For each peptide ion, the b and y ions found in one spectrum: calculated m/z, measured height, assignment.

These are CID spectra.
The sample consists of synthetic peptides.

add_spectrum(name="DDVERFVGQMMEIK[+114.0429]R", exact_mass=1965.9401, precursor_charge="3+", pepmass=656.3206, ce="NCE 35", ms2=[
    (231.061, 60, "b2"),
    (265.674, 10, "y3²⁺"),
    (308.140, 10, "b5²⁺"),
    (330.130, 80, "b3"),
    (381.674, 110, "b6²⁺"),
    (395.716, 190, "y5²⁺"),
    (417.257, 579, "y2"),
    (431.209, 150, "b7²⁺"),
    (459.172, 180, "b4"),
    (461.236, 320, "y6²⁺"),
    (523.749, 599, "b9²⁺"),
    (525.265, 170, "y7²⁺"),
    (530.341, 749, "y3"),
    (553.776, 250, "y8²⁺"),
    (589.269, 839, "b10²⁺"),
    (603.310, 140, "y9²⁺"),
    (615.273, 210, "b5"),
    (659.383, 100, "y4"),
    (676.844, 110, "y10²⁺"),
    (719.310, 190, "b12²⁺"),
    (754.895, 210, "y11²⁺"),
    (762.342, 210, "b6"),
    (775.853, 450, "b13²⁺"),
    (790.424, 999, "y5"),
    (819.416, 360, "y12²⁺"),
    (861.410, 599, "b7"),
    (868.950, 400, "y13²⁺"),
    (896.921, 350, "b14²⁺"),
    (918.432, 170, "b8"),
    (921.464, 370, "y6"),
    (926.464, 30, "y14²⁺"),
    (1046.490, 490, "b9"),
    (1049.523, 50, "y7"),
    (1106.545, 110, "y8"),
    (1177.531, 200, "b10"),
    (1308.571, 50, "b11"),
    (1437.614, 30, "b12")
])

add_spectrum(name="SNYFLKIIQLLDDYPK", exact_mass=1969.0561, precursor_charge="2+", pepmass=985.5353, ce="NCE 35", ms2=[
    (407.229, 300, "y3"),
    (512.214, 20, "b4"),
    (522.256, 280, "y4"),
    (625.298, 20, "b5"),
    (637.283, 420, "y5"),
    (673.390, 20, "y11²⁺"),
    (724.911, 20, "b12²⁺"),
    (729.932, 130, "y12²⁺"),
    (750.367, 400, "y6"),
    (753.393, 330, "b6"),
    (803.466, 20, "y13²⁺"),
    (863.451, 500, "y7"),
    (866.477, 410, "b7"),
    (884.998, 20, "y14²⁺"),
    (912.483, 40, "b15²⁺"),
    (942.019, 40, "y15²⁺"),
    (991.509, 80, "y8"),
    (1104.594, 999, "y9"),
    (1107.620, 200, "b9"),
    (1217.678, 979, "y10"),
    (1220.704, 250, "b10"),
    (1333.788, 290, "b11"),
    (1345.773, 10, "y11"),
    (1448.815, 180, "b12"),
    (1563.842, 240, "b13"),
    (1726.905, 250, "b14")
])

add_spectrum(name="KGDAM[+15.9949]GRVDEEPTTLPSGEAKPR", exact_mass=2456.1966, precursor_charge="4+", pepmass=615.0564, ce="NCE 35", ms2=[
    (236.156, 30, "y4²⁺"),
    (272.172, 70, "y2"),
    (301.151, 20, "b3"),
    (329.188, 60, "y6²⁺"),
    (372.188, 60, "b4"),
    (400.267, 50, "y3"),
    (418.566, 10, "y12³⁺"),
    (421.230, 849, "y8²⁺"),
    (468.214, 30, "b13³⁺"),
    (471.304, 120, "y4"),
    (473.724, 120, "b9²⁺"),
    (477.772, 100, "y9²⁺"),
    (519.223, 20, "b5"),
    (528.296, 30, "y10²⁺"),
    (538.245, 40, "b10²⁺"),
    (542.937, 10, "y15³⁺"),
    (571.942, 20, "b16³⁺"),
    (578.820, 20, "y11²⁺"),
    (600.346, 120, "y5"),
    (600.953, 40, "b17³⁺"),
    (602.767, 280, "b11²⁺"),
    (627.346, 110, "y12²⁺"),
    (647.001, 10, "y18³⁺"),
    (657.368, 180, "y6"),
    (662.974, 10, "b19³⁺"),
    (691.867, 20, "y13²⁺"),
    (696.013, 20, "y19³⁺"),
    (701.817, 100, "b13²⁺"),
    (719.692, 30, "y20³⁺"),
    (744.400, 509, "y7"),
    (752.341, 629, "b14²⁺"),
    (756.389, 150, "y14²⁺"),
    (758.034, 60, "y21³⁺"),
    (777.041, 450, "y22³⁺"),
    (808.883, 939, "b15²⁺"),
    (841.453, 999, "y8"),
    (900.925, 20, "b17²⁺"),
    (929.436, 30, "b18²⁺"),
    (954.537, 30, "y9"),
    (993.957, 50, "b19²⁺"),
    (1029.476, 30, "b20²⁺"),
    (1055.584, 10, "y10"),
    (1204.526, 20, "b11")
])

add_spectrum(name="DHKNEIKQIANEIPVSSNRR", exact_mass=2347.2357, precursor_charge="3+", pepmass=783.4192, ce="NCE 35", ms2=[
    (253.093, 58, "b2"),
    (408.228, 38, "y7²⁺"),
    (464.770, 115, "y8²⁺"),
    (621.831, 38, "y11²⁺"),
    (678.373, 38, "y12²⁺"),
    (737.358, 38, "b6"),
    (742.402, 96, "y13²⁺"),
    (767.405, 38, "b13²⁺"),
    (806.450, 173, "y14²⁺"),
    (815.448, 58, "y7"),
    (862.992, 211, "y15²⁺"),
    (927.513, 211, "y16²⁺"),
    (928.532, 38, "y8"),
    (984.535, 999, "y17²⁺"),
    (1048.582, 519, "y18²⁺"),
    (1087.569, 19, "b19²⁺")
])

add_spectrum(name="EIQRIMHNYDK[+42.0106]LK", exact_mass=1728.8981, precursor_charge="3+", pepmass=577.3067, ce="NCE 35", ms2=[
    (243.134, 30, "b2"),
    (260.197, 40, "y2"),
    (320.692, 20, "b5²⁺"),
    (371.193, 10, "b3"),
    (386.213, 10, "b6²⁺"),
    (411.721, 30, "y6²⁺"),
    (430.302, 370, "y3"),
    (454.742, 559, "b7²⁺"),
    (480.251, 649, "y7²⁺"),
    (511.764, 380, "b8²⁺"),
    (527.294, 90, "b4"),
    (545.329, 400, "y4"),
    (593.295, 130, "b9²⁺"),
    (602.313, 70, "y9²⁺"),
    (640.378, 160, "b5"),
    (650.809, 300, "b10²⁺"),
    (680.364, 220, "y10²⁺"),
    (708.393, 629, "y5"),
    (735.862, 779, "b11²⁺"),
    (744.393, 879, "y11²⁺"),
    (771.418, 450, "b6"),
    (792.404, 509, "b12²⁺"),
    (800.935, 30, "y12²⁺"),
    (822.436, 999, "y6"),
    (908.477, 90, "b7"),
    (959.495, 290, "y7"),
    (1022.520, 20, "b8"),
    (1090.535, 20, "y8"),
    (1300.610, 20, "b10")
])